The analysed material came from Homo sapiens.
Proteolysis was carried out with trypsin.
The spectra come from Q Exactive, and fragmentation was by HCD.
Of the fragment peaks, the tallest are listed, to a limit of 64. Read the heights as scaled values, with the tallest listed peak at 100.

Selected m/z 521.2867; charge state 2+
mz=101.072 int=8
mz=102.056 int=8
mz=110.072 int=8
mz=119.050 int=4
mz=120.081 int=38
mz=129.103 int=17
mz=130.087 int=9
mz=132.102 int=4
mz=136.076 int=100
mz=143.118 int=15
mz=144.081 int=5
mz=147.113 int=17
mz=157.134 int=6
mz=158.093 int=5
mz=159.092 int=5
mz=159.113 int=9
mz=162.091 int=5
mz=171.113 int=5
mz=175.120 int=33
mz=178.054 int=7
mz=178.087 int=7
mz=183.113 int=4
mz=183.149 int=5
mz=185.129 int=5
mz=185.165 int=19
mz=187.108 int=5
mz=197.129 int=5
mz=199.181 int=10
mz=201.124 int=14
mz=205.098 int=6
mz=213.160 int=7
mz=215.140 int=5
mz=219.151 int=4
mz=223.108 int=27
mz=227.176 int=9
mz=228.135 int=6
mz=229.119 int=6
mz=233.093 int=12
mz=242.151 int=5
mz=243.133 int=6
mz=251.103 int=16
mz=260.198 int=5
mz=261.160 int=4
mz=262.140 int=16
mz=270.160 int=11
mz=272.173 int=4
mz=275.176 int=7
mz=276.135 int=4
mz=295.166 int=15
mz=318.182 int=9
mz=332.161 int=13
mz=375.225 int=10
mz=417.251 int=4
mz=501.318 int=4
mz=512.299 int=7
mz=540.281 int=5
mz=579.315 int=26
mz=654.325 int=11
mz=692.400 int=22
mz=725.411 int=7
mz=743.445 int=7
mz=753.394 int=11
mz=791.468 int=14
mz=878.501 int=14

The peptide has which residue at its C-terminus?
K, lysine.

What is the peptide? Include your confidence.
YSVIGFIDK (firm)

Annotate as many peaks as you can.
* 136.076 = imm Y
* 120.081 = imm F
* 223.108 = a2
* 579.315 = y5
* 692.400 = y6
* 185.165 = int VI-CO
* 147.113 = y1
* 129.103 = y1-H2O
* 251.103 = b2
* 262.140 = y2
* 143.118 = int IG-CO
* 878.501 = y8
* 791.468 = y7
* 201.124 = int ID-CO
* 332.161 = b3-H2O
* 233.093 = b2-H2O
* 375.225 = y3
* 130.087 = y1-NH3
* 159.113 = int SV-CO
* 318.182 = int IGF
* 213.160 = int VI
* 229.119 = int ID
* 205.098 = int GF
* 187.108 = int SV
* 171.113 = int IG
* 417.251 = int VIGF
* 261.160 = int FI

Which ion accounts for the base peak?
m/z 136.076: imm Y, the immonium ion of tyrosine.

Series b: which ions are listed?
b2.

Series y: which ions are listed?
y1, y2, y3, y5, y6, y7 and y8.